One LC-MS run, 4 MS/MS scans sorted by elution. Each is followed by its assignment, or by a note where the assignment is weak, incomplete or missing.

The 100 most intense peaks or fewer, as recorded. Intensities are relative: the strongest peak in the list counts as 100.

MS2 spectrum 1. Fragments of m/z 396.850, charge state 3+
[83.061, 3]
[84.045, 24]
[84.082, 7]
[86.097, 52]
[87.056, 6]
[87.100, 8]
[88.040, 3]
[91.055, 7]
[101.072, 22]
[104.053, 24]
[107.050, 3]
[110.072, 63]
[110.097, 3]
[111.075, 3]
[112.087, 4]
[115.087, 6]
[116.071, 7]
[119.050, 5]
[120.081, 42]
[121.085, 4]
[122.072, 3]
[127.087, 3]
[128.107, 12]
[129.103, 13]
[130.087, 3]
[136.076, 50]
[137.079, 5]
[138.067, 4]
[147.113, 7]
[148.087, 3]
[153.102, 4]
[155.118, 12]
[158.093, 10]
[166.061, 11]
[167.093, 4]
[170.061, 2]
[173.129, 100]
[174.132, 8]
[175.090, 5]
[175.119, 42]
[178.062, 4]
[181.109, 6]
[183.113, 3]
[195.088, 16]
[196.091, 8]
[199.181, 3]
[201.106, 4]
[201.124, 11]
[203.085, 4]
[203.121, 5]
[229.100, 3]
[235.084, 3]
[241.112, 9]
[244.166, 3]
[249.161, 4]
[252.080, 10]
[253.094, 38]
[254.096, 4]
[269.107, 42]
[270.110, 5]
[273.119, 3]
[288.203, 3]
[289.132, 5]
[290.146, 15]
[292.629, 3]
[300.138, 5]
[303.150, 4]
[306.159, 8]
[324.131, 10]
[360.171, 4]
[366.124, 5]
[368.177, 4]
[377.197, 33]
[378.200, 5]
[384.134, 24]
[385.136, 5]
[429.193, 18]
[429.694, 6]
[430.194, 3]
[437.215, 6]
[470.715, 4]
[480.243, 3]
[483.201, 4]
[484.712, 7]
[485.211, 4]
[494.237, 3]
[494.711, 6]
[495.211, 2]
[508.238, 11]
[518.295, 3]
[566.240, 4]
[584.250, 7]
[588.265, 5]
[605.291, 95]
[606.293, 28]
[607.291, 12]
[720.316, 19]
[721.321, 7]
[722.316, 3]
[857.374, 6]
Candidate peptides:
1. TVMHDPMAMR - 0.99
PTMs: none
Share of listed intensity explained: 61%
Cleavages seen: 8 of 9
Ion assignments:
88.040 → immonium D
104.053 → immonium M
110.072 → immonium H
111.075 → immonium H M+1
112.087 → immonium R-NH3
158.093 → y1-NH3
173.129 → a2
174.132 → a2 M+1
175.090 → int MA-CO
175.119 → y1
183.113 → b2-H2O
201.106 → int PM-CO
201.124 → b2
203.085 → int MA
229.100 → int PM
241.112 → int MH-CO
253.094 → int HD
254.096 → int HD M+1
269.107 → int MH
270.110 → int MH M+1
289.132 → y2-NH3
292.629 → b5++
300.138 → int PMA
303.150 → y5++
306.159 → y2
360.171 → y3-NH3
368.177 → int VMH
377.197 → y3
378.200 → y3 M+1
384.134 → int MHD
385.136 → int MHD M+1
429.193 → y7++
429.694 → y7++ M+1
430.194 → y7++ M+2
483.201 → int VMHD
494.711 → y8++
495.211 → y8++ M+1
508.238 → y4
566.240 → b5-H2O
584.250 → b5
588.265 → y5-NH3
605.291 → y5
606.293 → y5 M+1
607.291 → y5 M+2
720.316 → y6
721.321 → y6 M+1
857.374 → y7

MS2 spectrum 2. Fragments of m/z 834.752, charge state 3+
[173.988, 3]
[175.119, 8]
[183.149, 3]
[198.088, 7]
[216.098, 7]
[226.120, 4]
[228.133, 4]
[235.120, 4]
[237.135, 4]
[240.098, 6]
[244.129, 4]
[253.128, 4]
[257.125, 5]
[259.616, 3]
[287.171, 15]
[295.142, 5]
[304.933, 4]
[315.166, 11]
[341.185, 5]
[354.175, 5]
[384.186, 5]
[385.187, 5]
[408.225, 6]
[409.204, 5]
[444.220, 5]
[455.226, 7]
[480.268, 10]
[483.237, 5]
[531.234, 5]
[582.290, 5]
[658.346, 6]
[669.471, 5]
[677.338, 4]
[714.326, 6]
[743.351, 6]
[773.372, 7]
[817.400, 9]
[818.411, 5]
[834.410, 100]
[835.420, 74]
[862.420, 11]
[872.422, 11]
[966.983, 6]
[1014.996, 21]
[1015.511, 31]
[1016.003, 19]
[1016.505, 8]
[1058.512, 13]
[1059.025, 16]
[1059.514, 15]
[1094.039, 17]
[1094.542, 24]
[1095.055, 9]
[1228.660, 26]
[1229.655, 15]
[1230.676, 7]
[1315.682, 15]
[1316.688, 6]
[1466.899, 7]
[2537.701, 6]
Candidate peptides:
1. ASGVASPSGTSFHSPGLVSASHPAHR as its M+1 isotope - 0.90
PTMs: none
Share of listed intensity explained: 51%
Cleavages seen: 10 of 25
Ion assignments:
175.119 → y1
198.088 → b3-H2O
216.098 → b3
226.120 → int SGV-H2O
228.133 → int GVA
235.120 → int HP
244.129 → int SGV
287.171 → a4
315.166 → b4
455.226 → b6-H2O
480.268 → y4
658.346 → y13++
714.326 → b16++
834.410 → precursor+++
862.420 → y8
1014.996 → y20++
1058.512 → y21++
1094.039 → y22++
1094.542 → y22++ M+1
1228.660 → y12
1229.655 → y12 M+1
1315.682 → y13
1316.688 → y13 M+1

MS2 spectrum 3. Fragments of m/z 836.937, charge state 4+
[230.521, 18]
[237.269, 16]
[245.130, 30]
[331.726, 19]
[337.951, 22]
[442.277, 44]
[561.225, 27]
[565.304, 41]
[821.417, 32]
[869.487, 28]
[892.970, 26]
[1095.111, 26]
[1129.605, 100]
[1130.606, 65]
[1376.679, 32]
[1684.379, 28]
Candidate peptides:
1. MLVMSDVQEPFVPMVDGLLLPYNEALPGLR as its M+1 isotope - 0.60
Ion assignments:
245.130 → b2
442.277 → y4
565.304 → y10++
869.487 → y8
1129.605 → y10
1130.606 → y10 M+1
1376.679 → b12

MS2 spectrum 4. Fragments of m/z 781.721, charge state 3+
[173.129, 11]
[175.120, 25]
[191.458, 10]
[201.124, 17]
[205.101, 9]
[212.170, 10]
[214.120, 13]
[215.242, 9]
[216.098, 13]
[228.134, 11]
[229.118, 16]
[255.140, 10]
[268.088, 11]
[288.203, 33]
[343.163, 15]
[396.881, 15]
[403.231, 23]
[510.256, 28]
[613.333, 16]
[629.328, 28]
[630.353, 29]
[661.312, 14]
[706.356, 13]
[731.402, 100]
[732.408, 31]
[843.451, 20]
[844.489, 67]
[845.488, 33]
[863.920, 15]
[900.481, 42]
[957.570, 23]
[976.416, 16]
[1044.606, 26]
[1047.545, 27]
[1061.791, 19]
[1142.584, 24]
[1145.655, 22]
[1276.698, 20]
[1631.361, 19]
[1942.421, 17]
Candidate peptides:
1. ENSYDINVMMTSLLTNLVER as its M+1 isotope - 0.90
PTMs: none
Share of listed intensity explained: 57%
Cleavages seen: 9 of 19
Ion assignments:
173.129 → int SL-CO
175.120 → y1
201.124 → int SL
214.120 → int NV
216.098 → a2
228.134 → int IN
229.118 → int DI
343.163 → int DIN
403.231 → y3
613.333 → y5-NH3
630.353 → y5
731.402 → y6
732.408 → y6 M+1
844.489 → y7
845.488 → y7 M+1
957.570 → y8
1044.606 → y9
1145.655 → y10
1276.698 → y11

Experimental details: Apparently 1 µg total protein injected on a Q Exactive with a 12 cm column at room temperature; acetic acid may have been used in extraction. The digesting enzyme was trypsin. Note that fragmentation was by HCD.